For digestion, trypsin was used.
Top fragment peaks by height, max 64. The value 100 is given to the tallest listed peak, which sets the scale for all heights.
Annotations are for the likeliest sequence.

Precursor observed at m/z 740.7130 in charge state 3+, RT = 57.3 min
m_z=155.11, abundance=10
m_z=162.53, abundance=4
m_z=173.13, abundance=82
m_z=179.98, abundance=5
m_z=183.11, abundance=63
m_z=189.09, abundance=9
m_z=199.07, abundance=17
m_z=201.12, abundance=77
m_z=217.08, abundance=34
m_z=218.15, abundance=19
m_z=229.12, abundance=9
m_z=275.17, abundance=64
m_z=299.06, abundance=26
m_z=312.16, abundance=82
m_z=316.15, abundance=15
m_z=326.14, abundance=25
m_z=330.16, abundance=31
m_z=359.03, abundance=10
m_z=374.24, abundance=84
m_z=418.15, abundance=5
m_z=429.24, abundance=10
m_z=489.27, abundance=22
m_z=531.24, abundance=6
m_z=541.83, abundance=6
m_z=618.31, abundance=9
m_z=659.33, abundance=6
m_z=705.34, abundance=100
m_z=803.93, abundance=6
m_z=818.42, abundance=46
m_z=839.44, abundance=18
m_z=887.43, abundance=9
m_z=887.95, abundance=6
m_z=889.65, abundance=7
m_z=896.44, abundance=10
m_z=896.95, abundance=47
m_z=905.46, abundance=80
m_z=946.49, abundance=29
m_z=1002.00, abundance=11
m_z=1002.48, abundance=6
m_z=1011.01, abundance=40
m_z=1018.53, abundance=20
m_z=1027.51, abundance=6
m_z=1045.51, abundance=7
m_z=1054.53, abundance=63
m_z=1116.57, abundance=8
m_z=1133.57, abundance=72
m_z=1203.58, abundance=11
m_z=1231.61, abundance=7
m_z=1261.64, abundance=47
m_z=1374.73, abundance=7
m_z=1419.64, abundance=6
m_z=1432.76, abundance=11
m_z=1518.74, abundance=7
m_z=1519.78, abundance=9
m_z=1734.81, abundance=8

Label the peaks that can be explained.
a2 = 173.13 | b2-18 = 183.11 | SE-28 internal = 189.09 | SE-18 internal = 199.07 | b2 = 201.12 | SE internal = 217.08 | y2 = 218.15 | EV internal = 229.12 | y3 = 275.17 | b3-18 = 312.16 | SEV internal = 316.15 | b3 = 330.16 | y4 = 374.24 | b4 = 429.24 | y5 = 489.27 | y6 = 618.31 | y7 = 705.34 | y8 = 818.42 | y18-17^2 = 887.95 | y18^2 = 896.44 | y9 = 905.46 | b20^2 = 1002.00 | y10 = 1018.53 | y21-17^2 = 1045.51 | y11 = 1133.57 | y12 = 1261.64 | y13 = 1374.73

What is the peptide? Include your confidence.
LSEVDASSGLKDLSLSEDVGAK - firm

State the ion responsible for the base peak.
m/z 705.34 is identified as y7, representing the last 7 residues (SEDVGAK), charge 1+.

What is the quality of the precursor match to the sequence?
The expected m/z is 740.7129, making the error +0.1 ppm.